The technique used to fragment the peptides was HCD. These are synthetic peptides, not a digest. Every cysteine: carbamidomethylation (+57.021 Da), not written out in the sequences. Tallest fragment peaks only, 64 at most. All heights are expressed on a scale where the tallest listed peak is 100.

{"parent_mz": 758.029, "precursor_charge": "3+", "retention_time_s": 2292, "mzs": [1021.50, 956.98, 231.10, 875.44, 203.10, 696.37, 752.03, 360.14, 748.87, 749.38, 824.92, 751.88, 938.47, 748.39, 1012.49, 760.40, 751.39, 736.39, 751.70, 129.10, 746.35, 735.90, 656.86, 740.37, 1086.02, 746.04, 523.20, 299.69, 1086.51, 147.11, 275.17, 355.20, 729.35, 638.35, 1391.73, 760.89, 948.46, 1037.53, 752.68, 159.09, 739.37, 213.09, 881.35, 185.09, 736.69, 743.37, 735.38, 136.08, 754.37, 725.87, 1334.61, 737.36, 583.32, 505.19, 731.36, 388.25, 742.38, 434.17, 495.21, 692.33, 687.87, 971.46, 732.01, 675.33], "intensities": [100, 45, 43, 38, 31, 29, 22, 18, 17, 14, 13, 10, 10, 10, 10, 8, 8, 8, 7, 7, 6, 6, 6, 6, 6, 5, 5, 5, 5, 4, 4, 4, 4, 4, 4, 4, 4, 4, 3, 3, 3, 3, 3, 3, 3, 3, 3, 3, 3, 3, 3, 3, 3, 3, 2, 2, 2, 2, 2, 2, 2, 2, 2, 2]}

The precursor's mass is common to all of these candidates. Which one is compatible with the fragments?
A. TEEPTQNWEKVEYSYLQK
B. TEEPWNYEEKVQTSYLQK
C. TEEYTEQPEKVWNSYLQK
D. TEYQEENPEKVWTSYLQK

The answer is C.

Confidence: firm, 99%
Annotation:
  129.10 y_1-H2O
  136.08 imm Y
  147.11 y_1
  159.09 imm W
  203.10 a_2
  213.09 b_2-H2O
  231.10 b_2
  275.17 y_2
  355.20 internal-PEK
  360.14 b_3
  388.25 y_3
  495.21 a_4
  505.19 b_4-H2O
  523.20 b_4
  583.32 y_9^2
  638.35 y_5
  696.37 y_11^2
  751.39 y_12-H2O^2
  751.88 y_12-NH3^2
  752.03 parent-H2O^3
  760.40 y_12^2
  824.92 y_13^2
  875.44 y_14^2
  881.35 b_7
  938.47 y_7
  948.46 y_15-NH3^2
  956.98 y_15^2
  1012.49 y_16-H2O^2
  1021.50 y_16^2
  1037.53 y_8
  1086.02 y_17^2
  1334.61 b_11
  1391.73 y_11